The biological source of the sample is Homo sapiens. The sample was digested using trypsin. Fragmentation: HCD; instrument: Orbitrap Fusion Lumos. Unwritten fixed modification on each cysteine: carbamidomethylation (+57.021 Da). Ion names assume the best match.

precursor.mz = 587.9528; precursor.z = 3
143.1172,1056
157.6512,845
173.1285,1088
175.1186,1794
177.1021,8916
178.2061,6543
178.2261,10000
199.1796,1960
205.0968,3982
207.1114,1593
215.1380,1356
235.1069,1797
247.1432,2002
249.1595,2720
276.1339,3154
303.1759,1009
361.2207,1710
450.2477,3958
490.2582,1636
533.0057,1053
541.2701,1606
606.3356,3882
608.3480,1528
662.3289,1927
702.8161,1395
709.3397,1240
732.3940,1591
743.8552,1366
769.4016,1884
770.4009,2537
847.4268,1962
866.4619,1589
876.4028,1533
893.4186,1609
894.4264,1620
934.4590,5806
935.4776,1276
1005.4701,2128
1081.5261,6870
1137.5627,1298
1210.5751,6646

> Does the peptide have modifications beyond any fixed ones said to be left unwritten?
Yes, it bears a diglycine remnant of ubiquitin on K10.

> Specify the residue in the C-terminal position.
It is arginine (R).

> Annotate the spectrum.
175.1186 (y1 +R) | 361.2207 (y3 +SV) | 490.2582 (y4 +E) | 732.3940 (y5 +K(gg)) | 847.4268 (y6 +D) | 934.4590 (y7 +S) | 1081.5261 (y8 +F) | 541.2701 (y8++) | 1210.5751 (y9 +E) | 662.3289 (y10++ +I) | 743.8552 (y11++ +Y) | 205.0968 (b2 +GF) | 276.1339 (b3 +A) | 177.1021 (a2) | 207.1114 (int. AY-CO) | 235.1069 (int. AY)

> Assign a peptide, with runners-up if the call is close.
GFAYIEFSDK(gg)ESVR
Posterior probability: 0.99